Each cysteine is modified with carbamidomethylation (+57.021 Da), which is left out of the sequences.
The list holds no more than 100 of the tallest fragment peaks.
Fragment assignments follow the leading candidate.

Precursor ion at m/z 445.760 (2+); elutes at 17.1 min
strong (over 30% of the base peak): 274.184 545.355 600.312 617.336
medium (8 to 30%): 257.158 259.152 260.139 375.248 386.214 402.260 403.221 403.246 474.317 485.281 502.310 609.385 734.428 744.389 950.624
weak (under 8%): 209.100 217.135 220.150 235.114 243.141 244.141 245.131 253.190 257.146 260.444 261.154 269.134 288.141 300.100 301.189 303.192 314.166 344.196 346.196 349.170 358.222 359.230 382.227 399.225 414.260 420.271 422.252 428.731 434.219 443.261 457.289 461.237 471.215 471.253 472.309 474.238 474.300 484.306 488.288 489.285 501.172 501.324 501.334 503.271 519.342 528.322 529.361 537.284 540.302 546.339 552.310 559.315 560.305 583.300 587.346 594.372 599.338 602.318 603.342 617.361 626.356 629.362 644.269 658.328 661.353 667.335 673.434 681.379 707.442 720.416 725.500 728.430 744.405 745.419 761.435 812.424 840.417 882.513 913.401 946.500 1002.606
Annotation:
257.158  y2-NH3+
274.184  y2+
375.248  a3+
386.214  b3-NH3+
403.246  b3+
461.237  internal FVVD
471.253  y4-NH3+
474.317  a4+
484.306  b4-H2O+
485.281  b4-NH3+
488.288  y4+
502.310  b4+
587.346  y5+
599.338  b5-H2O+
600.312  b5-NH3+
617.336  b5+
734.428  y6+
Match: RFVVDVR
ID confidence: firm, 98%
Elemental formula: C40H67N13O10
Theoretical neutral mass: 889.5134 Da
Matched intensity: 43%
Bond coverage: 5 of 6
From protein: V-type proton ATPase subunit a (Tcirg1, Q9JHF5)
Position in protein: 50-56
Taxon: Mus musculus
Neutral mass: 889.505 Da

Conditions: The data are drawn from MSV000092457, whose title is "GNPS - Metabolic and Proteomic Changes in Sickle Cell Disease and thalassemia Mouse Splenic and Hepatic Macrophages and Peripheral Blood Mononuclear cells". Organism of origin: Mus musculus. The study asks how macrophage metabolism and proteome are reprogrammed in two mouse models of beta-globin disorders: Berkeley sickle cell mice (Berk-ss) and beta-thalassemia mice (Hbbth3/+). Both are compared with background C57BL6/J mice. Spleen macrophages, liver macrophages and peripheral blood mononuclear cells were profiled by metabolomics and proteomics. For digestion, trypsin was used. Mass spectrometer: timsTOF Pro 2.